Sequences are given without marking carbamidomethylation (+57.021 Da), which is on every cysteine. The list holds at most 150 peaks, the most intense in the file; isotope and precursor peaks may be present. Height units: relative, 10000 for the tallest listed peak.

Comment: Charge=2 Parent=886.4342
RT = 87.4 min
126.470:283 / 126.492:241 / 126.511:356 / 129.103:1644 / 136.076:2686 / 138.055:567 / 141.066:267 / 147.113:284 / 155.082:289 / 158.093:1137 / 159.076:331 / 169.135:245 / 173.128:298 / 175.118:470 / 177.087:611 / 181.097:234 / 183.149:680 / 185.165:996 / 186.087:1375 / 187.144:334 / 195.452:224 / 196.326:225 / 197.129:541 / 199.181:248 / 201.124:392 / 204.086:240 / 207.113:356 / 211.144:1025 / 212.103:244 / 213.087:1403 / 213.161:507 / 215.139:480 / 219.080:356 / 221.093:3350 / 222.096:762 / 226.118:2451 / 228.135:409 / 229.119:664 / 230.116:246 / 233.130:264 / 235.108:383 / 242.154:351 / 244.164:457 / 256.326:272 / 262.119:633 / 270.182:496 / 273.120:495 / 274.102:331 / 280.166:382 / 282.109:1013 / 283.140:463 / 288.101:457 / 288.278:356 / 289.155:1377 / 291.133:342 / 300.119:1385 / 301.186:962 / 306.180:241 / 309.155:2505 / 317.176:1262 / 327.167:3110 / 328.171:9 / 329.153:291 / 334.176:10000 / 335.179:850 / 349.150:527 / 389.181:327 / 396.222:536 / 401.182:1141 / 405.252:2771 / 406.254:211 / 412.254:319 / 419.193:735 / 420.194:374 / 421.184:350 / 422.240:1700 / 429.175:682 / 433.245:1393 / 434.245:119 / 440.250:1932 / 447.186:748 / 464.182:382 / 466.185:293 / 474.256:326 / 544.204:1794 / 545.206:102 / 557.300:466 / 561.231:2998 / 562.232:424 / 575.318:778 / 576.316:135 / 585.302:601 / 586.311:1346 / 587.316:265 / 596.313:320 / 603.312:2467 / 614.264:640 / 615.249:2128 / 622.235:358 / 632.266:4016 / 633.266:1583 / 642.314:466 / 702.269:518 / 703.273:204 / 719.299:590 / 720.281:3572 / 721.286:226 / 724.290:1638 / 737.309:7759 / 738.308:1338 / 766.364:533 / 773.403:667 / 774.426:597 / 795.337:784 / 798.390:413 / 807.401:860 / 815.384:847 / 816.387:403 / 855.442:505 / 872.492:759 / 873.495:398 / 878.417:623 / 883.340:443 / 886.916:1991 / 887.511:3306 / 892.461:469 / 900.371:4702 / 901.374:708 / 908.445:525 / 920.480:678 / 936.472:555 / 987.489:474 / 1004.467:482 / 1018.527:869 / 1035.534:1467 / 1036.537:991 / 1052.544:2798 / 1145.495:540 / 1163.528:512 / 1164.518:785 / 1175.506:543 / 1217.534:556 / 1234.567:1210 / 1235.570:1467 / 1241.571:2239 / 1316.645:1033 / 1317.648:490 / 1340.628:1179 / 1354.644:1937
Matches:
1) YGLVPQTLYPDSFNAS, 0.80
Neutral mass: 1770.854 Da
Peak assignments: y2+ +AS at 177.087; y3+ +N at 291.133; y7+ at 737.309; y8+ +Y at 900.371; b2+ +YG at 221.093; b3+ +L at 334.176; b4+ +V at 433.245; b8+ at 872.492; y2-H2O+ at 159.076; y3-H2O+ at 273.120; y3-NH3+ at 274.102; y7-H2O+ at 719.299; y7-NH3+ at 720.281; y8-NH3+ at 883.340; b9-NH3+ at 1018.527; b12-H2O+ at 1316.645; a3+ at 306.180; a4+ at 405.252; internal GLV at 270.182; internal PDS-H2O at 282.109; internal PDS at 300.119; internal PQT-H2O at 309.155; internal PQT at 327.167; internal SFN at 349.150; internal PQTL at 440.250; internal PDSF at 447.186; internal PDSFN at 561.231; internal PQTLY at 603.312; internal PDSFNA at 632.266; immonium Y at 136.076; b2+ M+1 at 222.096; internal PQT M+1 at 328.171; b3+ M+1 at 335.179; a4+ M+1 at 406.254; b4+ M+1 at 434.245; internal PDSFN M+1 at 562.232; internal PDSFNA M+1 at 633.266; y7-NH3+ M+1 at 721.286; y7+ M+1 at 738.308; b8+ M+1 at 873.495; y8+ M+1 at 901.374; b12-H2O+ M+1 at 1317.648

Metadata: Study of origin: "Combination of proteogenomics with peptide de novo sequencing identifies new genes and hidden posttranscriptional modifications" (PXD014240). Biological source: Sordaria macrospora. Sample conditions: strain: R19027 (wild type); genotype: wild type; genome: PRJNA391581; material: mycelium; time: 7 days; medium: BMM liquid medium; method: trypsin digestion, pH 8. The digestion used trypsin.